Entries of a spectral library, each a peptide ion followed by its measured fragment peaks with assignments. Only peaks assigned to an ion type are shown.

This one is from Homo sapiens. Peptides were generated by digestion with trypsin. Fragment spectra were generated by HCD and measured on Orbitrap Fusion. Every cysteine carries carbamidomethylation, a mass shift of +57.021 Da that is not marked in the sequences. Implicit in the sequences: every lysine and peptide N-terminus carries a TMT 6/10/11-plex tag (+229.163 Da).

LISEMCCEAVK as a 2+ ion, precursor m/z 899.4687
230.169 100 whole tag
315.259 15 a1
343.253 38 b1
376.274 36 y1
428.344 5 a2
456.337 15 b2
475.341 10 y2
543.360 9 b3
546.379 11 y3
644.412 7 a4
672.412 17 b4
675.417 5 y4
803.455 8 b5
835.457 5 y5
963.481 7 b6
995.477 7 y6
1126.526 8 y7
1252.539 12 b8
1323.589 12 b9
1342.613 11 y9
1422.639 7 b10
1455.676 7 y10
Confidence: confident, 99%

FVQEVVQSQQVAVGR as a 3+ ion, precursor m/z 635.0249
158.092 7 y1-17
175.119 15 y1
198.087 6 int. QS-18
215.114 6 y2-17
216.096 7 int. QS
228.134 9 int. VQ
230.169 14 whole tag
232.140 19 y2
331.208 9 y3
344.155 6 int. QSQ
377.237 16 b1
402.244 23 y4
448.310 4 a2
476.305 30 b2
501.314 18 y5
604.364 38 b3
612.345 5 y6-17
629.372 16 y6
705.411 14 a4
733.407 100 b4
740.404 5 y7-17
757.432 15 y7
804.477 6 a5
832.475 43 b5
844.461 30 y8
931.543 17 b6
954.513 5 y9-18
955.497 12 y9-17
972.519 19 y9
1059.602 5 b7
1071.590 8 y10
Confidence: confident, 99%

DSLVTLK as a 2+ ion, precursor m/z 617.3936
230.169 100 whole tag
345.196 23 b1
376.274 68 y1
432.226 35 b2
489.359 24 y2
545.311 33 b3
590.402 40 y3
644.380 32 b4
689.476 21 y4
745.428 23 b5
889.595 10 y6
Confidence: confident, 99%

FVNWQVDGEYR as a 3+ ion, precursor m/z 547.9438
136.075 17 Y immonium
158.092 8 y1-17
159.091 100 W immonium
175.118 21 y1
230.169 21 whole tag
302.098 7 int. DGE
321.153 12 y2-17
338.181 32 y2
349.243 8 a1
377.236 35 b1
448.312 7 a2
476.306 35 b2
524.245 40 y4
562.356 11 a3
590.348 85 b3
622.246 8 y5-17
639.271 41 y5
738.335 23 y6
748.430 11 a4
776.428 7 b4
849.373 8 y7-17
Confidence: confident, 99%